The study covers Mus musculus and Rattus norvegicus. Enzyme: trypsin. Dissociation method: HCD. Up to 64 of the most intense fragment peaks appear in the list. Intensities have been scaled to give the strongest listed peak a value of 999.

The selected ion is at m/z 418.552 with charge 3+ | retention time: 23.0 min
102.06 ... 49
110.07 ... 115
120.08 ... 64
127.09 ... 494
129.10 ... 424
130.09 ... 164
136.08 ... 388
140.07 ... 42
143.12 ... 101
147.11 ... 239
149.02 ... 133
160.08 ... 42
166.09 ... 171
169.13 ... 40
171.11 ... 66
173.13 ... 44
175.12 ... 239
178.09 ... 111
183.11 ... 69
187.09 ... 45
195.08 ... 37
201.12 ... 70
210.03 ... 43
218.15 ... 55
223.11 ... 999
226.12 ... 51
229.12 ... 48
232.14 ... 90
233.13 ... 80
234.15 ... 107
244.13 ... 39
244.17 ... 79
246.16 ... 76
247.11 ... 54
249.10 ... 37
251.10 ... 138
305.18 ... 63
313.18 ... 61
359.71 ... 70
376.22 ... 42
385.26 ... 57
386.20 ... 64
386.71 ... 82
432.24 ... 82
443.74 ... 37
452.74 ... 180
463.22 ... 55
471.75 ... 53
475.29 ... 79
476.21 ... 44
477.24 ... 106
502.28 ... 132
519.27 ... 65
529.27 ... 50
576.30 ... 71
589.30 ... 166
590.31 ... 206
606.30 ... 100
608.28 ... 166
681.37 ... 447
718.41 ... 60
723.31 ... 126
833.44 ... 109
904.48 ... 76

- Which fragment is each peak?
  129.10 y1-H2O
130.09 y1-NH3
136.08 imm(Y)
147.11 y1
201.12 y2-NH3
218.15 y2
223.11 a2
251.10 b2
305.18 y3
359.71 y7^2
376.22 y4
443.74 y9-H2O^2
452.74 y9^2
475.29 y5
502.28 y10^2
590.31 y6
718.41 y7
833.44 y8
904.48 y9

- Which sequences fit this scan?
  SYVADKDVASAK - 99%

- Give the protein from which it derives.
  Leucine-rich PPR motif-containing protein, mitochondrial (Lrpprc, Q5SGE0, Rattus norvegicus), residues 1325 to 1336.

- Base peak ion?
  You are looking at a2 at m/z 223.11, which corresponds to the first 2 residues (SY), charge 1+, minus CO.

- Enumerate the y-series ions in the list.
  y1, y2, y3, y4, y5, y6, y7, y8, y9 and y10.